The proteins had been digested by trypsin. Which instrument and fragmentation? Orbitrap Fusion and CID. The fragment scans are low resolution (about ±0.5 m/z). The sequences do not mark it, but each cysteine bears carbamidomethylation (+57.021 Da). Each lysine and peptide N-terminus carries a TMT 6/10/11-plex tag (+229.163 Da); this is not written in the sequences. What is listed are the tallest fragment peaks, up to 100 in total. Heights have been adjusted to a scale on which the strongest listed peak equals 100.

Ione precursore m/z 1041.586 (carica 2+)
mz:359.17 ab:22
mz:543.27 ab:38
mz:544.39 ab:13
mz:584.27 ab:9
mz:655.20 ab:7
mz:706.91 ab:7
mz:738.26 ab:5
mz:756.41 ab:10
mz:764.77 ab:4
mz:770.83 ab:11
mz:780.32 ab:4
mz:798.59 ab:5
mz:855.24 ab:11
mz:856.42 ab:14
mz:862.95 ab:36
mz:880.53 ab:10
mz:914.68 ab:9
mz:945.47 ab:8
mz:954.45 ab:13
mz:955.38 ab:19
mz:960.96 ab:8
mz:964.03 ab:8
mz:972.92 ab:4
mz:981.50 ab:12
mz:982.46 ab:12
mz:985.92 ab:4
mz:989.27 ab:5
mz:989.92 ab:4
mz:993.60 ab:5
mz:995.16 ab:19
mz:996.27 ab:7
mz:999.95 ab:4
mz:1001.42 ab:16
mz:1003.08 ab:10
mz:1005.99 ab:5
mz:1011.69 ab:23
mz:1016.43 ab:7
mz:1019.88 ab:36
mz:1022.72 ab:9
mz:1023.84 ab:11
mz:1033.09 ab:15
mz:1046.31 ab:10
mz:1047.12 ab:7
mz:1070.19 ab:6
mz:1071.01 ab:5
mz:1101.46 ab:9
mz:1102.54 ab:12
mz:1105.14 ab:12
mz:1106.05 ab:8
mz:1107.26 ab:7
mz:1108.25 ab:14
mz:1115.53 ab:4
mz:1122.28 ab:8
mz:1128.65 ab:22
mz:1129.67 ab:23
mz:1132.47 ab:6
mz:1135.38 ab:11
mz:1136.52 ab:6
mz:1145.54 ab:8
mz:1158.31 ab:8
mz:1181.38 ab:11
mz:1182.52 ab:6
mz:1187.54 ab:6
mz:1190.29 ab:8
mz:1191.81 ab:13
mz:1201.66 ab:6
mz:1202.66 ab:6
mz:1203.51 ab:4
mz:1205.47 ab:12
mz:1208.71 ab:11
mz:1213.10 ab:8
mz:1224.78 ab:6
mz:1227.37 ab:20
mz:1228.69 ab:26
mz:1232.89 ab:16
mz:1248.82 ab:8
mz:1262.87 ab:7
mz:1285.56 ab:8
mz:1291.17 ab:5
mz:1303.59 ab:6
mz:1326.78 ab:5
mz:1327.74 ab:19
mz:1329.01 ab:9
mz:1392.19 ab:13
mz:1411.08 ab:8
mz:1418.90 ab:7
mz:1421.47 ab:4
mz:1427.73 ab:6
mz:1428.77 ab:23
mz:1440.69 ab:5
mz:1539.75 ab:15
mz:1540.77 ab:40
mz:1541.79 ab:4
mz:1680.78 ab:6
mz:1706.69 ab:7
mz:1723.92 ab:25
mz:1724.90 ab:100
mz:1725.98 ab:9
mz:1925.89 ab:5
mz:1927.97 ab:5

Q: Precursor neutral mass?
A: The value is 2081.157 Da, the product of (m/z − 1.00728) and 2.

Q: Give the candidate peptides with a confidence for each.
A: EPQATVVFTTHVPTLGR (90%)

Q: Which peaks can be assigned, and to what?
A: 543.27: y5, 880.53: y8, 981.50: y9, 1128.65: y10, 1326.78: y12, 1427.73: y13, 1723.92: y16, 862.95: y16²⁺, 359.17: b1, 584.27: b3, 756.41: b5, 954.45: b7, 1101.46: b8, 1202.66: b9, 1303.59: b10, 1440.69: b11, 1539.75: b12, 738.26: b5-H2O, 1285.56: b10-H2O, 544.39: y5 iso1, 1203.51: b9 iso1

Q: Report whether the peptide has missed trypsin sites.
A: Missed sites: 0.

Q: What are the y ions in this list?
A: y5, y8, y9, y10, y12, y13 and y16.